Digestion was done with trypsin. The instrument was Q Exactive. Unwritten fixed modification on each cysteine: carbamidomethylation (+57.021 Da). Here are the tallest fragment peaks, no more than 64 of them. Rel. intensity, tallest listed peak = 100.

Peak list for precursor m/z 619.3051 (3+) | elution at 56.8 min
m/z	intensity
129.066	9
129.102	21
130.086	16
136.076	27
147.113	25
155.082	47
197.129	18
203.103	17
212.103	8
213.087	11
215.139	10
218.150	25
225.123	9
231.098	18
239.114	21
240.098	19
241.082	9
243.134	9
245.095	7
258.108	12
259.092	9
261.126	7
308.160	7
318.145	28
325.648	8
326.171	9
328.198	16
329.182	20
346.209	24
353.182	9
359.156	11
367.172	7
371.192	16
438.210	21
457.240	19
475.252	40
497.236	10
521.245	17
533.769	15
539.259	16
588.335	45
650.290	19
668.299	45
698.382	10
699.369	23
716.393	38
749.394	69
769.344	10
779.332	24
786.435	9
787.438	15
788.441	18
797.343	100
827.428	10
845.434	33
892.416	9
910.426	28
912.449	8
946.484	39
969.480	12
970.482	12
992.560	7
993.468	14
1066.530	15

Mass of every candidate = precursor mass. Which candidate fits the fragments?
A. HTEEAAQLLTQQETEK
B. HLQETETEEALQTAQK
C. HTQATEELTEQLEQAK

Best fit: C
Series b and y, matched ions: 2 for A, 2 for B and 15 for C.

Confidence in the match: 99%
Matched peaks: b7 = 797.343, y5 = 588.335, b6 = 668.299, y4 = 475.252, y8 = 946.484, y6 = 716.393, y7 = 845.434, b8 = 910.426, y2 = 218.150, y1 = 147.113, b7-H2O = 779.332, y3 = 346.209, y6-NH3 = 699.369, y1-H2O = 129.102, b4 = 438.210, b2 = 239.114, y3-NH3 = 329.182, b6-H2O = 650.290, EQ-H2O internal = 240.098, y4-H2O = 457.240, LT-H2O internal = 197.129, TE internal = 231.098, TE-CO internal = 203.103, b5-H2O = 521.245, b5 = 539.259, y1-NH3 = 130.086, EQL internal = 371.192, y3-H2O = 328.198, b9-H2O = 993.468, EQ internal = 258.108, TEQ internal = 359.156, TE-H2O internal = 213.087, LT internal = 215.139, y6-H2O = 698.382, b9-H2O++ = 497.236, a7 = 769.344, y7-H2O = 827.428, EE internal = 259.092, EE-H2O internal = 241.082, EQL-H2O internal = 353.182, EL-H2O internal = 225.123, EL internal = 243.134, b8-H2O = 892.416, b6-H2O++ = 325.648, b5-H2O++ = 261.126, b3 = 367.172